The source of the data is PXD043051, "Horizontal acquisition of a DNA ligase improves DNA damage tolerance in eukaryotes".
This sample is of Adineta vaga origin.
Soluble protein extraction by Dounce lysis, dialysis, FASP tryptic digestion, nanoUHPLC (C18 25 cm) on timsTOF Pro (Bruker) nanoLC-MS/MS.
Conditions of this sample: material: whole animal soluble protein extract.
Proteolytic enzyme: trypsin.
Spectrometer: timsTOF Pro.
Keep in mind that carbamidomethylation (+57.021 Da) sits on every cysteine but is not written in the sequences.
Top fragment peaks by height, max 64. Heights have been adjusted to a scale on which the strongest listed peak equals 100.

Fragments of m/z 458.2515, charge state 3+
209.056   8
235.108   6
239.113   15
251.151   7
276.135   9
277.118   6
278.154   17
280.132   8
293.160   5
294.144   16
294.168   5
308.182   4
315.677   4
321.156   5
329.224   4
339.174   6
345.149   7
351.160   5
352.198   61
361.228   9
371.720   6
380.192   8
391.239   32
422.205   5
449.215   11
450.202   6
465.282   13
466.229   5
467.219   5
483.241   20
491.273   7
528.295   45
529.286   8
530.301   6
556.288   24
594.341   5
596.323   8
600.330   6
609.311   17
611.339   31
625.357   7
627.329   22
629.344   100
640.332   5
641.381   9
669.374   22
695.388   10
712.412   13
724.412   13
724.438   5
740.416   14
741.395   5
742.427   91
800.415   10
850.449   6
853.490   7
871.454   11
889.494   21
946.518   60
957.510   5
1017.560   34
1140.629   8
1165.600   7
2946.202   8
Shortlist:
  NQIAGFITHLMK | very strong, 99%
Modifications: none
Calculated monoisotopic mass: 1371.7333 Da
Intensity explained: 60%
Bond coverage: 8 of 11
Peaks accounted for: 629.344 is y(5); 742.427 is y(6); 352.198 is ITH internal; 946.518 is y(8); 528.295 is y(4); 1017.560 is y(9); 391.239 is y(3); 611.339 is y(5)-H2O; 889.494 is y(7); 483.241 is b(9)-NH3++; 278.154 is y(2); 239.113 is TH internal; 724.412 is y(6)-H2O; 465.282 is ITHL internal; 276.135 is AGF internal; 251.151 is HL internal; 371.720 is y(6)++; 467.219 is b(5)-NH3